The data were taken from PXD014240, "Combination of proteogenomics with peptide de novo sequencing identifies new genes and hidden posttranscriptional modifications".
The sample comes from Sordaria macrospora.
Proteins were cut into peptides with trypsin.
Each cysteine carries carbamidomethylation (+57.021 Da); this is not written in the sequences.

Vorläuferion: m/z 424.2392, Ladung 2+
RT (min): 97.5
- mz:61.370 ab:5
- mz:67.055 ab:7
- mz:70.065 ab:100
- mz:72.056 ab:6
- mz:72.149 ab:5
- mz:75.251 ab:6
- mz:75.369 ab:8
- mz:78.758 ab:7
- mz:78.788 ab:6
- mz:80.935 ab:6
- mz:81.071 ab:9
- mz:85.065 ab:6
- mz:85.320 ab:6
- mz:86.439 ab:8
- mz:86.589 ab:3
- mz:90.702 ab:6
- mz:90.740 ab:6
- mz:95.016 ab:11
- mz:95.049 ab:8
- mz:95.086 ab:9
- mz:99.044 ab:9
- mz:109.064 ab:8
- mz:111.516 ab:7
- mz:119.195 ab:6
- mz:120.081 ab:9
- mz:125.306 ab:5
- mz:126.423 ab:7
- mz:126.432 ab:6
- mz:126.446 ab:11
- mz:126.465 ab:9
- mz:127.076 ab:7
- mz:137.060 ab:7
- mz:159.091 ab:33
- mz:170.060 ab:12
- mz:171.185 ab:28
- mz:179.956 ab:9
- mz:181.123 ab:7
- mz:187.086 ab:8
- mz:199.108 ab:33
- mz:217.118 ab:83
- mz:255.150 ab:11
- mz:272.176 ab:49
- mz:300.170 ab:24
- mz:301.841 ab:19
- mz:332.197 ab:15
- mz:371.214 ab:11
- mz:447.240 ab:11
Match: WIFALPT 0.70
Measured neutral mass: 846.464 Da
Annotation:
| m/z | ion |
|---|---|
| 70.065 | immonium P |
| 120.081 | immonium F |
| 159.091 | immonium W |
| 199.108 | y2-H2O |
| 217.118 | y2 |
| 272.176 | a2 |
| 300.170 | b2 |
| 332.197 | int. IFA |
| 447.240 | b3 |